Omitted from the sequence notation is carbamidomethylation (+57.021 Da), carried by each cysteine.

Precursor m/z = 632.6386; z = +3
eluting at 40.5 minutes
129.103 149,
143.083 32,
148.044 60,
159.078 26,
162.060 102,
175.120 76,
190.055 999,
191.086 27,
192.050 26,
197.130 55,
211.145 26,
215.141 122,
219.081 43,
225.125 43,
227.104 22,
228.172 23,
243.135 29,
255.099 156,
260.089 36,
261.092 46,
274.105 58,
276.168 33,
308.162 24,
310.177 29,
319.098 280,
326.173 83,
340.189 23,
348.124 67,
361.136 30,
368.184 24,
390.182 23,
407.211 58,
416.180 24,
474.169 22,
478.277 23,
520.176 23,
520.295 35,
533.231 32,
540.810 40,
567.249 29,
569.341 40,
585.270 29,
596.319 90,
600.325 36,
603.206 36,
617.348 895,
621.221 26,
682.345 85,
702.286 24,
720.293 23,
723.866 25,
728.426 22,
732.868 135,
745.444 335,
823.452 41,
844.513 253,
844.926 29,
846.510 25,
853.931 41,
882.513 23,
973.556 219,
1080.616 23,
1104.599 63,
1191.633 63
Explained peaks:
- y1, 175.120
- y2, 276.168
- y3, 407.211
- y4, 520.295
- y5, 617.348
- y6, 745.444
- y7, 844.513
- y8, 973.556
- y9, 1104.599
- y10, 1191.633
- y10 2+, 596.319
- y12 2+, 682.345
- y13 2+, 732.868
- y15 2+, 853.931
- b1, 190.055
- b2, 319.098
- b4, 533.231
- y3-NH3, 390.182
- y5-NH3, 600.325
- y8-H2O 2+, 478.277
- y13-H2O 2+, 723.866
- y15-H2O 2+, 844.926
- b2-CH4SO, 255.099
- b3-CH4SO, 368.184
- a1, 162.060
- int TG, 159.078
- int SM-CO, 191.086
- int LT-H2O, 197.130
- int PI, 211.145
- int LT, 215.141
- int SM, 219.081
- int EL-H2O, 225.125
- int VK, 228.172
- int EL, 243.135
- int GDS, 260.089
- int ME, 261.092
- int TGD, 274.105
- int SME, 348.124
- int TGDS, 361.136
Peptide call: [Acetyl]-M[Oxidation]ELTGDSMEVKPIMTR, probability 0.99
Mods: acetylation on the N-terminus and oxidation on M1
Molecular formula: C78H134N20O28S3
Monoisotopic mass: 1894.8839 Da
Intensity explained: 84%
Protein: Sin3 histone deacetylase corepressor complex component SDS3 (SUDS3, Q9H7L9)
Taxon: Homo sapiens
Observed mass: 1894.894 Da
Order not shown by the fragments: G5-D6

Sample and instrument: Sample from Homo sapiens. Fragmentation by HCD.